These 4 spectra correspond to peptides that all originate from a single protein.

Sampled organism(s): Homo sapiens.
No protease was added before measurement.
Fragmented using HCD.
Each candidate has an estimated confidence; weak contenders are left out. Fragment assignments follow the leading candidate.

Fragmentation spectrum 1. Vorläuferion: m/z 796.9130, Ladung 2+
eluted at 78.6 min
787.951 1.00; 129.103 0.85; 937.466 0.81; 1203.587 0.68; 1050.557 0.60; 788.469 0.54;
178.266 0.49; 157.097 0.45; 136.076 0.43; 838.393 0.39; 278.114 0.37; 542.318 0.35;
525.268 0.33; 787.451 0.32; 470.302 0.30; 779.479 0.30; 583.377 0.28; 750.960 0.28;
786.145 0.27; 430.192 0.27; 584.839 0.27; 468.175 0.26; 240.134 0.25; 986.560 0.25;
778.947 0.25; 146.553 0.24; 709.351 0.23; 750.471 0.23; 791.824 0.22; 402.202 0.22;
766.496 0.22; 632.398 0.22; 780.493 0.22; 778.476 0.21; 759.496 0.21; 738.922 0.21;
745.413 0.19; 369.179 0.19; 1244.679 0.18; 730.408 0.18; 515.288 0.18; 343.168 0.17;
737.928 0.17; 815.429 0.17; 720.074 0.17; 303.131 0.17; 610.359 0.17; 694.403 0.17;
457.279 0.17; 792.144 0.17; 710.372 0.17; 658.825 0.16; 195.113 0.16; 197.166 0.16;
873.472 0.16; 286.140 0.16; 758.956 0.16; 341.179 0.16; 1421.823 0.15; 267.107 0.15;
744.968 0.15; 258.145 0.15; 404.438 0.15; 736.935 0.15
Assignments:
ion	m/z
y4+	468.18
y6+	709.35
y7+	838.39
y8+	937.47
y9+	1050.56
b2+	157.10
b3+	286.14
b4+	343.17
b5+	430.19
y3-H2O+	303.13
y8-CH4SO+	873.47
b6-H2O+	525.27
a2+	129.10
a3+	258.15
Top hit: GVEGSLIVEKIM[Oxidation]QSS
Probability: 99%
Alternatives: none

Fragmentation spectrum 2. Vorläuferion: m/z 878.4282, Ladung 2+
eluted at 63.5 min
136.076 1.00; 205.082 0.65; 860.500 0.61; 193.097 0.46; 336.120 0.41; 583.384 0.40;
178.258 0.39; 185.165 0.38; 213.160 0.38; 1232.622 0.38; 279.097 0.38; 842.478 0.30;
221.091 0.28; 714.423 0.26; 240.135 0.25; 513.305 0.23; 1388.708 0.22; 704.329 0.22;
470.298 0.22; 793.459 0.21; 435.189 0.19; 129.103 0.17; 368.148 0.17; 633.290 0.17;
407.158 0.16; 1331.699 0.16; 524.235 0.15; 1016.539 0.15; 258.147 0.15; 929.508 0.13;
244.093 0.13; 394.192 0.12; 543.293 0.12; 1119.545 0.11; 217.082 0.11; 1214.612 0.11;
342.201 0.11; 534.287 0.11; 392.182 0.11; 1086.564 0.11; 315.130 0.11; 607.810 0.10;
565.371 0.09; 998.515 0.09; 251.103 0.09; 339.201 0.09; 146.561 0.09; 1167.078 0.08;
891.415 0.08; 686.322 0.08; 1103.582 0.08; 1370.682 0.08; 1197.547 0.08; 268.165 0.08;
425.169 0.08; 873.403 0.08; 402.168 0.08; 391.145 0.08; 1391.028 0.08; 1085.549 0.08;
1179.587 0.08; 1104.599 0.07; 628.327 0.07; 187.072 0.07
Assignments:
ion	m/z
y2+	205.08
y3+	368.15
y4+	425.17
y5+	524.24
b2+	213.16
b3+	342.20
b4+	470.30
b5+	583.38
b6+	714.42
b7+	842.48
b8+	929.51
b9+	1016.54
b10+	1103.58
b11+	1232.62
b12+	1331.70
b13+	1388.71
y2-H2O+	187.07
y4-H2O+	407.16
b5-H2O+	565.37
b9-H2O+	998.52
b10-H2O+	1085.55
b10-NH3+	1086.56
b10-H2O++	543.29
b11-H2O+	1214.61
b11-H2O++	607.81
b13-H2O+	1370.68
a2+	185.17
internal GY-CO	193.10
internal SE	217.08
internal GY	221.09
internal EK-H2O	240.14
internal YD-CO	251.10
internal EK	258.15
internal YD	279.10
internal GYD	336.12
internal SSSE	391.15
internal VGYD	435.19
imm(Y)	136.08
Top hit: IVEKIMQSSSEVGYDA
Probability: 99%
Alternatives: none

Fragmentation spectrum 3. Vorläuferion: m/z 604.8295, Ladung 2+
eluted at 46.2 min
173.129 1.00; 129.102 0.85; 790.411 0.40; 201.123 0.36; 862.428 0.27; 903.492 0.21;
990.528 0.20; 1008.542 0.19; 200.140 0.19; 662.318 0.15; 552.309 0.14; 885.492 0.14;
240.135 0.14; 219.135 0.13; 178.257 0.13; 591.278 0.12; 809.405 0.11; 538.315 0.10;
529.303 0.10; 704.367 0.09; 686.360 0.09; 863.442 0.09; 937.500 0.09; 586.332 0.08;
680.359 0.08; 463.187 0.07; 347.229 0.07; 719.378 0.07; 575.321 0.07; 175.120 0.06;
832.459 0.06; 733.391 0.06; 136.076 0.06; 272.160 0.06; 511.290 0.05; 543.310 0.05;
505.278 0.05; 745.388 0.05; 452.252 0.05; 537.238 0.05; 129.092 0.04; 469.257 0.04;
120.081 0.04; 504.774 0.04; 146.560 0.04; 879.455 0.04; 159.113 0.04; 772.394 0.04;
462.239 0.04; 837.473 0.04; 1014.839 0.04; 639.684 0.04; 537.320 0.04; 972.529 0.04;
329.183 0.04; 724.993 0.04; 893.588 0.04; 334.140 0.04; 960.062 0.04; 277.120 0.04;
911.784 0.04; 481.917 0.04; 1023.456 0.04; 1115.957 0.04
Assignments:
ion	m/z
y2+	219.14
y3+	347.23
y6+	680.36
y7+	809.41
y8+	937.50
y8++	469.26
y9+	1008.54
y9++	504.77
b2+	201.12
b3+	272.16
b5+	529.30
b7+	733.39
b8+	862.43
b9+	990.53
b10++	552.31
b5-H2O+	511.29
b9-H2O+	972.53
b10-H2O++	543.31
a2+	173.13
internal AK	200.14
internal FE	277.12
internal AKE	329.18
internal EGF	334.14
internal EGFE	463.19
imm(F)	120.08
Top hit: SIAKEGFEKIS
Probability: 99%
Alternatives: none

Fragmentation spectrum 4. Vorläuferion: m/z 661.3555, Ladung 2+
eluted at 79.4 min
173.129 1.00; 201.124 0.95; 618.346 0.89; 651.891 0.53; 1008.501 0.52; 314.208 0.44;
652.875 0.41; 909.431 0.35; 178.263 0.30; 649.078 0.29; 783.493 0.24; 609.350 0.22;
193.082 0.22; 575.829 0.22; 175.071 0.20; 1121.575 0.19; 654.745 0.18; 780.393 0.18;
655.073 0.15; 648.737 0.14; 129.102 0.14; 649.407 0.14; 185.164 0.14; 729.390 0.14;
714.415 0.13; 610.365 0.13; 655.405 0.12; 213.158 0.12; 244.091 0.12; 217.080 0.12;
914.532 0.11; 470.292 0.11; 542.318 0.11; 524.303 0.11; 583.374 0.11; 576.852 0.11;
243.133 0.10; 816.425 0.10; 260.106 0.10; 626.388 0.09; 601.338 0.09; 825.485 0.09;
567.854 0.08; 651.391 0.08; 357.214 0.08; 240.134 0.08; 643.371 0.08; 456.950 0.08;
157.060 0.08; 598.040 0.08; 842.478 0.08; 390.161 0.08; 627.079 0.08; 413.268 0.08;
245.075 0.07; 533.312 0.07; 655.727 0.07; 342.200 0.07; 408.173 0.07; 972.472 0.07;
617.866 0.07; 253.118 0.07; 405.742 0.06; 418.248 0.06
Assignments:
ion	m/z
y2+	193.08
y4+	408.17
y7+	780.39
y8+	909.43
y9+	1008.50
y10+	1121.58
b2+	201.12
b3+	314.21
b4+	413.27
b5+	542.32
b7+	783.49
b8+	914.53
y2-H2O+	175.07
y4-H2O+	390.16
b5-H2O+	524.30
a2+	173.13
internal IV-CO	185.16
internal IV	213.16
internal MQ	260.11
internal IVE	342.20
internal VEK	357.21
Top hit: SLIVEKIMQSSS
Probability: 99%
Alternatives: none

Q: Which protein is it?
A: 60 kDa heat shock protein, mitochondrial (HSPD1, P10809).

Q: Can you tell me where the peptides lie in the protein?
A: SIAKEGFEKIS (122-132), GVEGSLIVEKIMQSS (484-498), SLIVEKIMQSSS (488-499), IVEKIMQSSSEVGYDA (490-505).

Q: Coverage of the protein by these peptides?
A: Coverage by residue: 33 of 573 (6%).